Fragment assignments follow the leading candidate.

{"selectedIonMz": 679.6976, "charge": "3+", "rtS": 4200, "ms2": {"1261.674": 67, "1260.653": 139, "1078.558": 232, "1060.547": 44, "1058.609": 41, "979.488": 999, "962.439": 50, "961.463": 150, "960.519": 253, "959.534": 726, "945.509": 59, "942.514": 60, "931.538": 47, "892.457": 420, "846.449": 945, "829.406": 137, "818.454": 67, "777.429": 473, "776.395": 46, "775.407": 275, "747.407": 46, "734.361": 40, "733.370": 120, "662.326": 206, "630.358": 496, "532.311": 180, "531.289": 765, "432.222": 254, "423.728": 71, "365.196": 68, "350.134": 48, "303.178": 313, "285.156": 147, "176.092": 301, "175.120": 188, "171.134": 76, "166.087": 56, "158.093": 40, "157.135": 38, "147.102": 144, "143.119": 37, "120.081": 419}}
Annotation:
120.081  immonium F
158.093  y1-NH3
175.120  y1
303.178  y3
350.134  int. SDF
365.196  b3
423.728  b8(2+)
432.222  y4
531.289  y5
630.358  y6
662.326  b6
775.407  b7
777.429  y7
818.454  a8
846.449  b8
892.457  y8
931.538  a9
942.514  b9-NH3
959.534  b9
979.488  y9
1058.609  b10
1060.547  y10-H2O
1078.558  y10
1260.653  b12
ID: LNHPEAIALVSDFVVEGAR
Certainty: almost certain
Molecular formula: C91H145N25O28
Theoretical neutral mass: 2036.0691 Da
Mass error: +0.9 ppm
Matched intensity: 79%
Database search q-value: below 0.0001
Source protein: Urease subunit gamma 1 (ureA1, P0C121)
Protein positions: 30-48
Species: Brucella abortus
Observed mass: 2036.071 Da
Order not fixed by the main ion series: L1-H3, P4-A6, G17-A18

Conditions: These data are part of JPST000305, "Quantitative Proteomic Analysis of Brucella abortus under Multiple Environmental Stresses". The specimen is from Brucella abortus. Conditions of this sample: strain: 104-M; material: cells. Protease: trypsin. MS instrument: Q Exactive.